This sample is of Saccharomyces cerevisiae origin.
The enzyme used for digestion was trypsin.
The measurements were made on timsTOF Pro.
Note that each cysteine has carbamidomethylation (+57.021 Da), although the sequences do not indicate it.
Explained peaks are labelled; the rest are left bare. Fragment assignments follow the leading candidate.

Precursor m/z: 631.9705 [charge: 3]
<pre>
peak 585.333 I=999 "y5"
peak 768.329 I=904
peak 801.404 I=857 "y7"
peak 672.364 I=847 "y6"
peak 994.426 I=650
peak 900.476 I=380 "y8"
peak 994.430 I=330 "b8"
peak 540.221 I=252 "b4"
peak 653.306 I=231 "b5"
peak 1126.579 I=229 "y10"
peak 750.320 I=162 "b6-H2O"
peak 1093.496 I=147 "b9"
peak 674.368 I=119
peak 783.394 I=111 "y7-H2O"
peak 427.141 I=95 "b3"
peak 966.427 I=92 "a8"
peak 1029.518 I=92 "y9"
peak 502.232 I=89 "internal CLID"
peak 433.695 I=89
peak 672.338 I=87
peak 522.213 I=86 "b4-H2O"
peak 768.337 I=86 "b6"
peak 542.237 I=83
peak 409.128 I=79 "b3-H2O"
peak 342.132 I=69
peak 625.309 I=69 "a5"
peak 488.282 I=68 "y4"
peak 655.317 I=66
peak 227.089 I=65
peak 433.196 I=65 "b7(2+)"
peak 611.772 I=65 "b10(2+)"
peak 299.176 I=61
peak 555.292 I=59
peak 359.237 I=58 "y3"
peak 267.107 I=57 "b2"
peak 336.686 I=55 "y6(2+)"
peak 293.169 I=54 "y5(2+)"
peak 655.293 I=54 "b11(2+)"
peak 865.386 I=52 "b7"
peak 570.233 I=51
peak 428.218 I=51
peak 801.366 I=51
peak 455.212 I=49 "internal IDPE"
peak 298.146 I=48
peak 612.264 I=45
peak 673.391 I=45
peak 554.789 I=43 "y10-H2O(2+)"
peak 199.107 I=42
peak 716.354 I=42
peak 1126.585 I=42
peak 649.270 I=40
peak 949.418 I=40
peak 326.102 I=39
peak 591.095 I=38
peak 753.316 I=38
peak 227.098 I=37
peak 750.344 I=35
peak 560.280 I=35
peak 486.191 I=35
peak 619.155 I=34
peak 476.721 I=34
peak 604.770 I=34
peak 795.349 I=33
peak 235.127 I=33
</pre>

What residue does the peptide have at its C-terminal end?
That is arginine (R).

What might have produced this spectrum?
EHCLIDPEVESPELAR
P(correct): 0.99

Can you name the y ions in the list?
y3, y4, y5, y6, y7, y8, y9 and y10.

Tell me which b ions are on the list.
b2, b3, b4, b5, b6, b7, b8, b9, b10 and b11.